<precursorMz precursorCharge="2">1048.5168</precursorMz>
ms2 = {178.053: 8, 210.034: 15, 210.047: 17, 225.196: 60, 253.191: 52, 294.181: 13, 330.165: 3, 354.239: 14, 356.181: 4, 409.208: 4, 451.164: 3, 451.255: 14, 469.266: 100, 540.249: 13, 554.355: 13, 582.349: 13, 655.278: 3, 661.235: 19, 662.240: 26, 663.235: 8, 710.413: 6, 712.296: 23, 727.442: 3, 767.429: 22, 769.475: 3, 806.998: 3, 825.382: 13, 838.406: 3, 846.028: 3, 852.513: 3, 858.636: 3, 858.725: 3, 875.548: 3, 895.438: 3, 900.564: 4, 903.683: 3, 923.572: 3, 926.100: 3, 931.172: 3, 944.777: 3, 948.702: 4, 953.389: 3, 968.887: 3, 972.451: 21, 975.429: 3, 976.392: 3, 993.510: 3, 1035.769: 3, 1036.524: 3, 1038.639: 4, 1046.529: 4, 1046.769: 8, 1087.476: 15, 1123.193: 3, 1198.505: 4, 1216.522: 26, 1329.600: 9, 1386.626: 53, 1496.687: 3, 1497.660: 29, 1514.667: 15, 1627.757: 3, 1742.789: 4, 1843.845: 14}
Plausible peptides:
1. [+26.0157]-ILTDIQGIEDFLGDMDFK | 90%
Mods: an acetaldehyde adduct on the N-terminus
Precursor mass error: +0.3 ppm
Intensity explained: 72%
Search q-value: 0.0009
Order not fixed by the main ion series: I1-L2, F17-K18
Annotation: 469.266 (b4) | 225.196 (a2) | 1386.626 (y12) | 253.191 (b2) | 1497.660 (y13-NH3) | 1216.522 (y10) | 712.296 (y6) | 767.429 (b7) | 972.451 (y8) | 1087.476 (y9) | 354.239 (b3) | 451.255 (b4-H2O) | 1843.845 (y16) | 294.181 (y2) | 540.249 (y4) | 554.355 (a5) | 582.349 (b5) | 825.382 (y7) | 1329.600 (y11) | 710.413 (b6) | 409.208 (y3) | 1742.789 (y15) | 1198.505 (y10-H2O) | 330.165 (int. LTD) | 655.278 (y5) | 1627.757 (y14)

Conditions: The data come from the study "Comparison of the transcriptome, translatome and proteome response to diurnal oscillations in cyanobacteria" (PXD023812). The sample derives from Synechocystis sp. PCC 6803 substr. GT-I. Conditions of this sample: strain: PCC 6803 substrain GT-I; material: cells; medium: BG-11; setting: turbidostat photobioreactor, artificial day-night light regime, 7% CO2. Proteolysis was carried out with trypsin. Measured on Q Exactive HF (HCD).